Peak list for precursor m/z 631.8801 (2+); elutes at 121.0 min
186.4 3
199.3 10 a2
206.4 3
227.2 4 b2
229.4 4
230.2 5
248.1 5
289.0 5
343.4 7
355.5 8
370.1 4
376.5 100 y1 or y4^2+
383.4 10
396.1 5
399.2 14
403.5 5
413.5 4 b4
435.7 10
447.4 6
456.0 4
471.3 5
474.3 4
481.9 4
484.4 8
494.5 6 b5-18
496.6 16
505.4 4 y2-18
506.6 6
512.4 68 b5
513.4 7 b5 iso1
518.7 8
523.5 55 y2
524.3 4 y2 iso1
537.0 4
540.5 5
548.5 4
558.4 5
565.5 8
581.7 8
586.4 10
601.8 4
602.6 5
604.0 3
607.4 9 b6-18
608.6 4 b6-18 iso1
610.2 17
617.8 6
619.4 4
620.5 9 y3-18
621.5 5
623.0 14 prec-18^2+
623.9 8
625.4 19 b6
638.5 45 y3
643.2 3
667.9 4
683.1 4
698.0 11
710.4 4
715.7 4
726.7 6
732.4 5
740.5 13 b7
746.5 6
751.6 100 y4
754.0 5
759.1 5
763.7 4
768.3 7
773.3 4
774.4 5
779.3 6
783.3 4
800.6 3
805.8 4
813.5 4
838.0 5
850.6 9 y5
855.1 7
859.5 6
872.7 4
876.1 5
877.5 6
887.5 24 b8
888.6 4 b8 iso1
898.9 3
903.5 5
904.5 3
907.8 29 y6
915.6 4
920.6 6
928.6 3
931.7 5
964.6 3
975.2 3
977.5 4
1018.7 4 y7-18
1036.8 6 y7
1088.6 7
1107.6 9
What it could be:
1. LIEGVLDFK(tmt) | 99%
Chemical formula: C57[13C]4H100N11[15N]O16
Theoretical neutral mass: 1261.7485 Da
Precursor error: -2.2 ppm
Share of listed intensity explained: 56%
From protein: Carnitine O-acetyltransferase (Crat, P47934)
Taxon: Mus musculus
Observed mass: 1261.746 Da

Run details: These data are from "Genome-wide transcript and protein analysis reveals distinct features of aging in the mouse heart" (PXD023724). The sample under study is from Mus musculus. The sample: strain: Diversity Outbred; material: heart; mixed in run: 10 mice of ages 6, 12 and 18 months, both sexes. Digest: trypsin. MS/MS on Orbitrap Fusion, fragmentation by CID. Fragment tolerance: 0.5 m/z.